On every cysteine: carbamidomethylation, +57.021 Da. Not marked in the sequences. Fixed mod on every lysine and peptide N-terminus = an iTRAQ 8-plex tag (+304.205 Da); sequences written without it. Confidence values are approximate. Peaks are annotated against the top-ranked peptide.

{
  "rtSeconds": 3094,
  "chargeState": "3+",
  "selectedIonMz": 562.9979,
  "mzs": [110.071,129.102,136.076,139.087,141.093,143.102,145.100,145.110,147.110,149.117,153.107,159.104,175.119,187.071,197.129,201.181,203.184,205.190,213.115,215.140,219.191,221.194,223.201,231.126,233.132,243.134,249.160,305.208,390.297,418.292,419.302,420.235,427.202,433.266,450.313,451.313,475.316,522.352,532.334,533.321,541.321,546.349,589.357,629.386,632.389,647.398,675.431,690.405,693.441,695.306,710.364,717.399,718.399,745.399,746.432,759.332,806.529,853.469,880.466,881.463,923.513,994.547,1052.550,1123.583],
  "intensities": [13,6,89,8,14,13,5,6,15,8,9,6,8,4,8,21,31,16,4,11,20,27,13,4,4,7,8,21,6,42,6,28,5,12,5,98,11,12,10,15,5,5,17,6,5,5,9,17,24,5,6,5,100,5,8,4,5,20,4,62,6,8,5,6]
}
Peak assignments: {"y1 +K": 451.313, "y3 +EL": 693.441, "y4 +I": 806.529, "b1 +I": 418.292, "b2 +G": 475.316, "b3 +G": 532.334, "b4 +G": 589.357, "b5 +E": 718.399, "b6 +Y": 881.463, "b7 +I": 994.547, "b8 +E": 1123.583, "y3-H2O": 675.431, "a1": 390.297, "a5": 690.405, "a6": 853.469, "int(GE)": 187.071, "int(IE-CO)": 215.140, "int(IE)": 243.134, "immonium Y": 136.076}
Ranked matches:
1. IGGGEYIELK: secure, 99%
Mods: only the fixed ones
Mass error: -5.6 ppm
Backbone bonds with an ion: 9 of 9
Precursor neutral mass: 1685.972 Da
Residues whose order the peaks leave open: none

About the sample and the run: Sampled organism(s): Sus scrofa domesticus. The sample: run type: fraction series; strain: Duroc x Landrace x Large White crossbred; material: longissimus dorsi skeletal muscle; multiplexed diets: control (1.31% lysine), lysine deficiency (0.83% lysine), lysine rescue, pooled reference; fraction: 12. For digestion, trypsin was used. MS2 spectra: HCD, acquired on Orbitrap Fusion.